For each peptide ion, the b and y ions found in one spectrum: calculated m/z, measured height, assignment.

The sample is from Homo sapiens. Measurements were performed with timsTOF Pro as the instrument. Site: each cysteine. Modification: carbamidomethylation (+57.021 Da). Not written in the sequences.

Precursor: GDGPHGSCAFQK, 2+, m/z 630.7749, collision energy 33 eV
(986.378,100) b10+
(275.171,73) y2+
(934.420,72) y8+
(839.310,68) b9+
(464.189,66) b5+
(521.210,65) b6+
(653.308,62) y5+

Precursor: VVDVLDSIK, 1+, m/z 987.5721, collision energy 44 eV
(728.383,100) b7+
(347.229,90) y3+
(462.256,90) y4+
(575.340,67) y5+
(314.171,63) b3+
(526.324,62) b5+
(641.350,56) b6+
(674.408,52) y6+
(413.239,38) b4+
(789.435,24) y7+
(841.467,20) b8+

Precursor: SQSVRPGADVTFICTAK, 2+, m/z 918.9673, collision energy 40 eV
(319.198,100) y3+
(997.506,100) b10+
(479.228,96) y4+
(558.299,94) b5+
(1245.622,75) b12+
(1098.554,67) b11+
(898.438,52) b9+